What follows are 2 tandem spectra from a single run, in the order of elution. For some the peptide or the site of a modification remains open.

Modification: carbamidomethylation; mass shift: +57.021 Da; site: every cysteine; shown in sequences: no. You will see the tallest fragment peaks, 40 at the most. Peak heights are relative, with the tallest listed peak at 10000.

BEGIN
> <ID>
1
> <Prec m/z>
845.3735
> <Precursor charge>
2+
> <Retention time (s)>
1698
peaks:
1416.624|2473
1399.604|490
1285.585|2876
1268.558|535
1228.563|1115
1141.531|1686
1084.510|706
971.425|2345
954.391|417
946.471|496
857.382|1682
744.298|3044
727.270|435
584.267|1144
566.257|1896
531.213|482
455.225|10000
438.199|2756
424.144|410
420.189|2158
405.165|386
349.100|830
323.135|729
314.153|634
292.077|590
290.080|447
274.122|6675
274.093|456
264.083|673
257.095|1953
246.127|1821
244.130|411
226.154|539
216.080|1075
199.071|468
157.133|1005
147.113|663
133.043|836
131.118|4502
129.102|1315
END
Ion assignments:
147.113,y1 +K
244.130,y2 +N[-17.0265]
455.225,y4 +PN
584.267,y5 +E
744.298,y6 +C
857.382,y7 +L
971.425,y8 +N
1084.510,y9 +L
1141.531,y10 +G
1228.563,y11 +S
1285.585,y12 +G
1416.624,y13 +M
274.122,b2 +LC
405.165,b3 +M
129.102,y1-18
438.199,y4-17
566.257,y5-18
727.270,y6-17
420.189,y7-18^2
954.391,y8-17
1268.558,y12-17
1399.604,y13-17
246.127,a2
264.083,internal-CM-28
290.080,internal-CE
292.077,internal-CM
349.100,internal-CMG
133.043,C(cam) immonium
Matches: {"LCMGSGLNLCEPNN[-17.0265]K": 0.55, "LCMGSGLNLCEPN[-17.0265]NK": 0.20}
Same sequence; the site is what is uncertain.
Measured neutral mass: 1688.732 Da

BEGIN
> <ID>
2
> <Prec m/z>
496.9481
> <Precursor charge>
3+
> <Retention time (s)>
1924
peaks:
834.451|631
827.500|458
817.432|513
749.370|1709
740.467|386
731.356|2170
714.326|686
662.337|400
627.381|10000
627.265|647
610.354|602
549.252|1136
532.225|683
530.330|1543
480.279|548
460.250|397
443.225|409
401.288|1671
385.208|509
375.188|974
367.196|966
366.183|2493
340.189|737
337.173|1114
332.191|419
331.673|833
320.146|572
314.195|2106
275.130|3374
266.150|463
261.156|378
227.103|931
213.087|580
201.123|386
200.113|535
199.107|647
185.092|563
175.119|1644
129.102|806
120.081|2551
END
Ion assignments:
175.119,y1 +R
401.288,y3 +LL
530.330,y4 +E
627.381,y5 +P
314.195,y5^2
740.467,y6 +I
827.500,y7 +S
200.113,b1 +[+43.0058]-R
337.173,b2 +H
549.252,b4 +PD
275.130,b4^2
662.337,b5 +L
331.673,b5^2
749.370,b6 +S
375.188,b6^2
610.354,y5-17
320.146,b2-17
532.225,b4-17
731.356,b6-18
366.183,b6-18^2
185.092,internal-PD-28
199.107,internal-PE-28
201.123,internal-LS
213.087,internal-PD
227.103,internal-PE
340.189,internal-IPE
Matches: {"[+43.0058]-RHPDLSIPELLR": 0.90}
Protein match: Afamin (AFM, P43652)
Measured neutral mass: 1487.822 Da

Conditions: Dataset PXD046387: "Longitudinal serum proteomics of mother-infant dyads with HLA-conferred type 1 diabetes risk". The sample analysed here came from Homo sapiens. Peptides were produced with trypsin as the protease. The measurements used Q Exactive HF as the mass spectrometer and HCD for fragmentation.